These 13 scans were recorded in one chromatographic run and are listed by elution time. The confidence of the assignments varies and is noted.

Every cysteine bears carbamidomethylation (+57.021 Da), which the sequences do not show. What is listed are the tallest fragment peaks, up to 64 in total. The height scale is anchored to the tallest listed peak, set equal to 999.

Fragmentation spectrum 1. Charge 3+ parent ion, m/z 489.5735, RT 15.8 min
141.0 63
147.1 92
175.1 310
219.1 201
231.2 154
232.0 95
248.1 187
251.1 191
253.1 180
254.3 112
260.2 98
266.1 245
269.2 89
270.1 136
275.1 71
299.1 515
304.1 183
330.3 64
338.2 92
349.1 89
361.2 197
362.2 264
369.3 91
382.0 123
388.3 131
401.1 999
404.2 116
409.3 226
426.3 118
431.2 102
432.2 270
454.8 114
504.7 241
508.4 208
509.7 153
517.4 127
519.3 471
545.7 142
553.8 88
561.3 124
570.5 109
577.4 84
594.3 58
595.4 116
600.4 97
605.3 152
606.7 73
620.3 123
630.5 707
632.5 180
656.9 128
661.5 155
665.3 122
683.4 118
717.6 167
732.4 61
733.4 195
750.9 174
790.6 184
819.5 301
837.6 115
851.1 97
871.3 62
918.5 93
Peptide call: unassigned
Neutral mass: 1465.699 Da

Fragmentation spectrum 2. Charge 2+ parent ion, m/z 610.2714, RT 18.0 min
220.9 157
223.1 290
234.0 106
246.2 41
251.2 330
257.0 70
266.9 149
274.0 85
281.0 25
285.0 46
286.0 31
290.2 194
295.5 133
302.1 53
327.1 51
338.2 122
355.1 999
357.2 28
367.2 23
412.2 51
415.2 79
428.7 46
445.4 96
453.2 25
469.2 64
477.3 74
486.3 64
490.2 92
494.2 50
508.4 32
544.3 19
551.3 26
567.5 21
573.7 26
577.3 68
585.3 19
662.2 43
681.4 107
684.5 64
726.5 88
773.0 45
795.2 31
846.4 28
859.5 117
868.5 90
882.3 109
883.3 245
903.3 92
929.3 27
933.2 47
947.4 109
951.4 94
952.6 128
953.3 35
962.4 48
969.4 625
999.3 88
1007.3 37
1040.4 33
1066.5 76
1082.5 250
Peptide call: HLSSCASCAAR - 99%
Mods: only the fixed ones
Matched intensity: 32%
Cleavages seen: 7 of 10
Neutral mass: 1218.528 Da
Peak identities:
223.1,a2
246.2,y2
251.2,b2
338.2,b3
477.3,y4
585.3,b5
882.3,y8
903.3,b8
951.4,y9-H2O
969.4,y9
1082.5,y10

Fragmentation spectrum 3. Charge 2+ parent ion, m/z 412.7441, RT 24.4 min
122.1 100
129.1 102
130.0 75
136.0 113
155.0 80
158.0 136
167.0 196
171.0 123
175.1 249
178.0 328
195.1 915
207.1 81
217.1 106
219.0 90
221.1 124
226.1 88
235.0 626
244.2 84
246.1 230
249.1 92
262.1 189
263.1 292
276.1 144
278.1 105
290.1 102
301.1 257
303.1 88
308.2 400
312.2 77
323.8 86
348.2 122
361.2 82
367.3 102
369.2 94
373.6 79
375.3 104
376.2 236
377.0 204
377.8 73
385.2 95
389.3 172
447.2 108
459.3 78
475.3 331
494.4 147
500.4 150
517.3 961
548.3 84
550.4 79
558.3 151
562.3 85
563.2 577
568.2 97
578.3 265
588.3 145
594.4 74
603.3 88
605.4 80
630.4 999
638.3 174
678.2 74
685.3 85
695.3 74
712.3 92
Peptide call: GHIQITR - 85%
Mods: none
Matched intensity: 36%
Cleavages seen: 5 of 6
Neutral mass: 823.474 Da
Peak identities:
158.0,y1-NH3
167.0,a2
175.1,y1
195.1,b2
276.1,y2
290.1,b3-H2O
308.2,b3
389.3,y3
517.3,y4
630.4,y5

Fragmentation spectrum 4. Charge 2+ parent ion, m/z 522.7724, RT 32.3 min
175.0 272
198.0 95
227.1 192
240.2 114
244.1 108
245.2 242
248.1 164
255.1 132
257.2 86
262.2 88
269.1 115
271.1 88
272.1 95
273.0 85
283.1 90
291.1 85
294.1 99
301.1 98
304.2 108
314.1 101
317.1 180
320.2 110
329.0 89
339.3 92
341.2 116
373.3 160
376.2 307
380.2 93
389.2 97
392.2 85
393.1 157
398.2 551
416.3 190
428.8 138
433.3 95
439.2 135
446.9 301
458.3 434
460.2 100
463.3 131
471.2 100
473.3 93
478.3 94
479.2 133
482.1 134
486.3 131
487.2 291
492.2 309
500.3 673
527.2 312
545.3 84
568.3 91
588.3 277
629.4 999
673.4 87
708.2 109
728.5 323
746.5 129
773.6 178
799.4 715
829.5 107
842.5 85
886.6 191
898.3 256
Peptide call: GTGTVEPVER - 98%
Mods: none
Matched intensity: 31%
Cleavages seen: 7 of 9
From protein: Ras family protein (CGC20_26015, A0A3S5H7K4)
Neutral mass: 1043.530 Da
Peak identities:
175.0,y1
304.2,y2
317.1,b4
398.2,b5-H2O
416.3,b5
500.3,y4
545.3,b6
629.4,y5
728.5,y6
829.5,y7
886.6,y8

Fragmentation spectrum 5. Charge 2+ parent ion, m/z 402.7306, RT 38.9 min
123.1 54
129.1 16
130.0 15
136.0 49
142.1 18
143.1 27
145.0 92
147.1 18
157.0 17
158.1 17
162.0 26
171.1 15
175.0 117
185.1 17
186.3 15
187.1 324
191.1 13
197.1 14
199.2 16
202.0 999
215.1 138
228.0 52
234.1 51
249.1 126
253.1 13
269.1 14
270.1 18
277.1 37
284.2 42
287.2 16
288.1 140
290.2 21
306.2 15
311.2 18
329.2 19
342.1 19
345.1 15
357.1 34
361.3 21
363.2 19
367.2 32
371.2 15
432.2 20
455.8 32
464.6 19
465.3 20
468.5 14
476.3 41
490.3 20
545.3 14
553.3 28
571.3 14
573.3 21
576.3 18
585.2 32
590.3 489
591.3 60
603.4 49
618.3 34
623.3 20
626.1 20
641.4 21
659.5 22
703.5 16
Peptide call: TLNLESK - 98%
Mods: none
Matched intensity: 31%
Cleavages seen: 3 of 6
Neutral mass: 803.447 Da
Peak identities:
187.1,a2
215.1,b2
234.1,y2
476.3,y4
553.3,b5-H2O
573.3,y5-NH3
590.3,y5
591.3,y5 iso1
641.4,b6-NH3

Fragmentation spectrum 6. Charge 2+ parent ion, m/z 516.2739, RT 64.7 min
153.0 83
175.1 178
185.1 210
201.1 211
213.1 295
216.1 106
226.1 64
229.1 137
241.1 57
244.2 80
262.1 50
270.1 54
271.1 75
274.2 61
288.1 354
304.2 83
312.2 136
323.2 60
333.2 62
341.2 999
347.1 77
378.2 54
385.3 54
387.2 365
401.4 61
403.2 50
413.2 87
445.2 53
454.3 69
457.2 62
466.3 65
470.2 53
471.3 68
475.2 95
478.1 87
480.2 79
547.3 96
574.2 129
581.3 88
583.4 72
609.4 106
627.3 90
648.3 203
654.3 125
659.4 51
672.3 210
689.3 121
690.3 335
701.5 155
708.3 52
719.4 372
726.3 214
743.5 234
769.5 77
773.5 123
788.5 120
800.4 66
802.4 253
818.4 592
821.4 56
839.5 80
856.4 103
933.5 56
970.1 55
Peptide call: none found
Neutral mass: 1030.533 Da

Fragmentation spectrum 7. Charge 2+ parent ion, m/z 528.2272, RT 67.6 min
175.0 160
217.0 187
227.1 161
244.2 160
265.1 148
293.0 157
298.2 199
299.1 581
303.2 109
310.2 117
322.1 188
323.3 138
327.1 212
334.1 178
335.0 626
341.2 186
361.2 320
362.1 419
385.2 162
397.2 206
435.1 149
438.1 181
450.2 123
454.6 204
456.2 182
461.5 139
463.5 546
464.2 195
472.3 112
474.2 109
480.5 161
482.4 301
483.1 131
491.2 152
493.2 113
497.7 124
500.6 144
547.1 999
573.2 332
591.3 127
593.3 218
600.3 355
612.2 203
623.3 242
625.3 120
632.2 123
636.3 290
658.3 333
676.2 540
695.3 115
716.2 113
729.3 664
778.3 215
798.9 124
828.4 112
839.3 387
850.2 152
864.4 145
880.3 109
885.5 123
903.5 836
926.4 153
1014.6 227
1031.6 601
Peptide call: DTYEGEWR - 85%
Mods: none
Matched intensity: 21%
Cleavages seen: 5 of 7
Neutral mass: 1054.440 Da
Peak identities:
175.0,y1
217.0,b2
361.2,y2
362.1,b3-H2O
472.3,y3-H2O
547.1,y4
676.2,y5
695.3,b6
839.3,y6

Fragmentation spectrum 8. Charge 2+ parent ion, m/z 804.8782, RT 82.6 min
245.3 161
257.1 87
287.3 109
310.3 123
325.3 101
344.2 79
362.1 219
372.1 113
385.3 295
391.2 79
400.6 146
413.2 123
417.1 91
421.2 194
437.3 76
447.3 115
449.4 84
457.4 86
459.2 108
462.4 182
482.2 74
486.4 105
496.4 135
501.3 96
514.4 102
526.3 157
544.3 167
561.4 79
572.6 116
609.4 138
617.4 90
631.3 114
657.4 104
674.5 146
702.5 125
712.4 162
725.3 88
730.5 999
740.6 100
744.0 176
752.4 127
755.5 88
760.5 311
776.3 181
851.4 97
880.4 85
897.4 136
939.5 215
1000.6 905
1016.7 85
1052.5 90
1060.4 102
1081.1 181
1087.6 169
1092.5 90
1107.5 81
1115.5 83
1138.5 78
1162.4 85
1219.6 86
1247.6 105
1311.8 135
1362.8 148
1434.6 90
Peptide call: no peptide assigned
Neutral mass: 1607.742 Da

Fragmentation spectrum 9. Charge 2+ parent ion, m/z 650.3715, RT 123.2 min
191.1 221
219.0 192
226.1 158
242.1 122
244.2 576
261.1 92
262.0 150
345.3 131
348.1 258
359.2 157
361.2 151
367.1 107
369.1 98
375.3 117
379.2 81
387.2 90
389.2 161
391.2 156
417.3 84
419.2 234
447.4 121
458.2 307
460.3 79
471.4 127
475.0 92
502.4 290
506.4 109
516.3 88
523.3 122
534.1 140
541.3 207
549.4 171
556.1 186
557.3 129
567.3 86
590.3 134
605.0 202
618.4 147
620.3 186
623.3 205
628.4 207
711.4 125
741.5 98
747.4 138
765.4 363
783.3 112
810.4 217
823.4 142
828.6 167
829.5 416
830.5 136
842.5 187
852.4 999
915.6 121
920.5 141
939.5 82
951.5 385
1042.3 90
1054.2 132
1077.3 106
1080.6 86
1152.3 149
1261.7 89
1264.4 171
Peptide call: EEQATLGIVALR - 90%
Mods: none
Matched intensity: 12%
Cleavages seen: 6 of 11
Neutral mass: 1298.728 Da
Peak identities:
359.2,y3
369.1,b3-H2O
387.2,b3
458.2,y4
541.3,b5-H2O
628.4,y6
741.5,y7
842.5,y8

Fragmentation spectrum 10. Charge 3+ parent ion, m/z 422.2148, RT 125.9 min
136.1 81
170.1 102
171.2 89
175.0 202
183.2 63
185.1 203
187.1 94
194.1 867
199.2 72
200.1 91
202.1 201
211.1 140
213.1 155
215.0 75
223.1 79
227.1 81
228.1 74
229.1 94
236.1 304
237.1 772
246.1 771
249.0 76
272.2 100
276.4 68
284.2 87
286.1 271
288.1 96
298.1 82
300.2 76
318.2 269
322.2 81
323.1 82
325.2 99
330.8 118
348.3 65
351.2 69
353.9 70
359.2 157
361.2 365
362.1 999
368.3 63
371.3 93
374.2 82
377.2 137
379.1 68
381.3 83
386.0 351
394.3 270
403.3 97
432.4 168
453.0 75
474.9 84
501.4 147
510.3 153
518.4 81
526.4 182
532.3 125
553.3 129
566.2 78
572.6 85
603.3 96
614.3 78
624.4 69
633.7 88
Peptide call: no reliable match
Neutral mass: 1263.623 Da

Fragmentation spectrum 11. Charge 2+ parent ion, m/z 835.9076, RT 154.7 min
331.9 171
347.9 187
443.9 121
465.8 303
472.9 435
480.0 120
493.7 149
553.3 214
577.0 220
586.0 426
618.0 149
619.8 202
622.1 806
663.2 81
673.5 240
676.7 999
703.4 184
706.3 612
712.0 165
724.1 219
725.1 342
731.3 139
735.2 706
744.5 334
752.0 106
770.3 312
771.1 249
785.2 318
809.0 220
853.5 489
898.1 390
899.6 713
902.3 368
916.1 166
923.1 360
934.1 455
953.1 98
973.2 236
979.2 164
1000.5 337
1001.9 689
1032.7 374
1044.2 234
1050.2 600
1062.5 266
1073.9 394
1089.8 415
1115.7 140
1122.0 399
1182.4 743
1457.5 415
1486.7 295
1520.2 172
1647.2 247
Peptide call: unknown
Neutral mass: 1669.801 Da

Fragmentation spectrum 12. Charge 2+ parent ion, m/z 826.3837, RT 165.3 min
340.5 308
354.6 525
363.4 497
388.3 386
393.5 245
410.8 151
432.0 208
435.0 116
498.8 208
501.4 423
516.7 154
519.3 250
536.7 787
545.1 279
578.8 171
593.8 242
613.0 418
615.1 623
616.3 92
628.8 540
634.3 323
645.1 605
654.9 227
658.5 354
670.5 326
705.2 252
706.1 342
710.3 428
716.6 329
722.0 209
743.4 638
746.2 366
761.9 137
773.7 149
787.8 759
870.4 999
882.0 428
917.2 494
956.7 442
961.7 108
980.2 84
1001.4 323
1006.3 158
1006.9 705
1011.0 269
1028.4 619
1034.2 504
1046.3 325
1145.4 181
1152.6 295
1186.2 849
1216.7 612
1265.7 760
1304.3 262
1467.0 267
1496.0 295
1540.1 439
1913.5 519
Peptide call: not identified
Neutral mass: 1650.753 Da

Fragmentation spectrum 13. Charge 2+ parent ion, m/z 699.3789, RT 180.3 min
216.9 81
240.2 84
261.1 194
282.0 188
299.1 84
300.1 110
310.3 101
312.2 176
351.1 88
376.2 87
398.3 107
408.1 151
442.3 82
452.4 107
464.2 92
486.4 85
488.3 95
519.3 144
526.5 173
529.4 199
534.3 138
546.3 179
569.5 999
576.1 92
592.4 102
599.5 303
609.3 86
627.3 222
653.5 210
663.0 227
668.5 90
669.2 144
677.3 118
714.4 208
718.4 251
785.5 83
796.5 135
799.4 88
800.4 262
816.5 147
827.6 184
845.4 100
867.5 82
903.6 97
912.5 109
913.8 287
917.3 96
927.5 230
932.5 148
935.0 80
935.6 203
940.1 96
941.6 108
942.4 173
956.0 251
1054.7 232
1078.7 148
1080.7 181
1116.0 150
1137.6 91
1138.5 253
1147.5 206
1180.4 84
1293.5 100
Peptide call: FIPQLLCGFFR - 65%
Neutral mass: 1396.743 Da
Peak identities:
261.1,b2
452.4,y3-NH3
486.4,b4
526.5,y4
569.5,y9++
599.5,b5
799.4,y6
912.5,y7 or b8-NH3
1137.6,y9

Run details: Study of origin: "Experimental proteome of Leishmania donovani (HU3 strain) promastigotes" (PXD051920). The sample was taken from Leishmania donovani. Mid-log promastigotes lysed in SDS/urea buffer; S-Trap trypsin digestion or short-run SDS-PAGE in-gel digestion with trypsin or chymotrypsin; C18 desalting; nanoLC (180 min gradient, C18) on LTQ-Orbitrap Velos Pro, top-20 DDA with dynamic exclusion. Sample conditions: strain: HU3; material: promastigote cells; time: mid-logarithmic growth phase; medium: RPMI with 10% fetal bovine serum and hemin. Digestion enzyme: trypsin. The instrument was LTQ Orbitrap Velos. The fragment scans are low resolution (about ±0.5 m/z).